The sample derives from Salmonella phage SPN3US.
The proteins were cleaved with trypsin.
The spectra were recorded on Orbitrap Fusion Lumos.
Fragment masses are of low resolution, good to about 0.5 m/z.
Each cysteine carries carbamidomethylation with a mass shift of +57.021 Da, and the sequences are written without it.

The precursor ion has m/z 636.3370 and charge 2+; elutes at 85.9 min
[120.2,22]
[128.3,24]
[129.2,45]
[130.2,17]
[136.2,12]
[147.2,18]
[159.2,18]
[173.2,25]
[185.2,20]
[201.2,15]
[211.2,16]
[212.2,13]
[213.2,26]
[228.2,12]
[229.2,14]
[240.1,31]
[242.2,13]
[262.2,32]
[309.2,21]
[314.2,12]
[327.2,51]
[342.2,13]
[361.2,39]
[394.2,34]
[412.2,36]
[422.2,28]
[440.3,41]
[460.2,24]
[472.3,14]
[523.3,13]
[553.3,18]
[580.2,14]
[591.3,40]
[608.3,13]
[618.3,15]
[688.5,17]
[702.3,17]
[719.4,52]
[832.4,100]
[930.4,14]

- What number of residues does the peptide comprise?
  Residues: 11.

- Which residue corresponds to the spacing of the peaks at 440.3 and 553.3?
  Between the peaks lies a gap of 113.0, matching leucine or isoleucine (L/I), for which the residue mass is 113.1.

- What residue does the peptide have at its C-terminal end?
  K, that is, lysine.

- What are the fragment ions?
  - y1-H2O, 129.2
- y1, 147.2
- b2, 240.1
- y2, 262.2
- b3-H2O, 309.2
- b3, 327.2
- y3, 361.2
- a4, 412.2
- b4-H2O, 422.2
- b4, 440.3
- y4, 460.2
- b5, 553.3
- y5, 591.3
- y6, 719.4
- y7, 832.4

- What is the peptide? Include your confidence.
  (pyro)-QQSILQMVVDK (99%)

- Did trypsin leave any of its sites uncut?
  Zero missed sites.

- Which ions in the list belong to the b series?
  b2, b3, b4 and b5.